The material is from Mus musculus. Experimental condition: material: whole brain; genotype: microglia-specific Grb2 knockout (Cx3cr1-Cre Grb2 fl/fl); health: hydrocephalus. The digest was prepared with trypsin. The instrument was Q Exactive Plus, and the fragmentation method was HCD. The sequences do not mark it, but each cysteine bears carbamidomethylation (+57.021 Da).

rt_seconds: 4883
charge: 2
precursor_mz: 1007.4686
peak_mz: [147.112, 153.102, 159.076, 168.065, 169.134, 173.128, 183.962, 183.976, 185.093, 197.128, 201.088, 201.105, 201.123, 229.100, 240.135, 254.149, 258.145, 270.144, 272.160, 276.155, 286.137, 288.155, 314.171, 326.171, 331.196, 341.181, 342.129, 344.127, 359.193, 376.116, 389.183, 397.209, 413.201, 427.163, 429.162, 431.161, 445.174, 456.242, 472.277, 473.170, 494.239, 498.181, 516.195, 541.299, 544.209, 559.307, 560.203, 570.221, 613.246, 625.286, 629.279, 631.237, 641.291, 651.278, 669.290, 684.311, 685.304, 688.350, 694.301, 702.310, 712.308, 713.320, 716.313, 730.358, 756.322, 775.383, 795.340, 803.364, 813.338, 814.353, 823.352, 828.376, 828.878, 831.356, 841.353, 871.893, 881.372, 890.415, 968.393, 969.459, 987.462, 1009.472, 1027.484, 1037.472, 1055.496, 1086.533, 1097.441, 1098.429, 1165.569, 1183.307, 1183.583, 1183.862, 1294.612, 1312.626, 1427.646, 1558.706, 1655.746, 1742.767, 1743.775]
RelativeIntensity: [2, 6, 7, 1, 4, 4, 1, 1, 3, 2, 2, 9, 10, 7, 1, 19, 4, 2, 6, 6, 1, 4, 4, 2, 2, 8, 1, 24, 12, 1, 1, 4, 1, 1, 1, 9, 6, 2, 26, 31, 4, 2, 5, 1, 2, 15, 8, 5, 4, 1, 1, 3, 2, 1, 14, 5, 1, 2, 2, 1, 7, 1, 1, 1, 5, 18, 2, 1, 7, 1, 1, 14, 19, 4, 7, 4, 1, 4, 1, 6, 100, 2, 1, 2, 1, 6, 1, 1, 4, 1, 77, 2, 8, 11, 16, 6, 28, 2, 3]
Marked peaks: y1 +K (147.112), y2 +E (276.155), y4 +PV (472.277), y5 +S (559.307), y6 +E (688.350), y7 +S (775.383), y8 +D (890.415), y9 +P (987.462), y9²⁺ (494.239), y10 +V (1086.533), y11 +P (1183.583), y12 +E (1312.626), y13 +D (1427.646), y14 +M (1558.706), y15 +P (1655.746), y15²⁺ (828.376), y16 +S (1742.767), y16²⁺ (871.893), b2 +AS (159.076), b3 +L (272.160), b4 +S (359.193), b5 +P (456.242), b7 +MD (702.310), b8 +E (831.356), b10 +PV (1027.484), y2-H2O (258.145), y5-H2O (541.299), y9-H2O (969.459), y11-H2O (1165.569), y12-H2O (1294.612), b3-H2O (254.149), b4-H2O (341.181), b8-H2O (813.338), b10-H2O (1009.472), a4 (331.196), a8 (803.364), PV-CO internal (169.134), SL-CO internal (173.128), SP internal (185.093), PV internal (197.128), PM-CO internal (201.105), SL internal (201.123), PM internal (229.100), SLS-H2O internal (270.144), SLS internal (288.155), EPV internal (326.171), DEP internal (342.129), PMD internal (344.127), MDE internal (376.116), ESPV internal (413.201), PDSE internal (429.162), SPMD internal (431.161), PMDE internal (473.170), PDSES internal (516.195), PMDEP internal (570.221), PDSESP internal (613.246), PVPDSE internal (625.286), PMDEPV internal (669.290), y15²⁺ isotope (828.878), y16 isotope (1743.775)
Hits:
1) ASLSPMDEPVPDSESPVEK 0.99
PTMs: none | Calculated mass: 2012.9249 Da | Precursor mass error: -1.1 ppm | Bonds covered: 16 of 18 | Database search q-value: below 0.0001 | Source protein: Microtubule-associated protein 1B (Map1b, P14873) | Location: 1370-1388 | Taxon: Mus musculus | Stretches of unproven order: A1-S2, P16-V17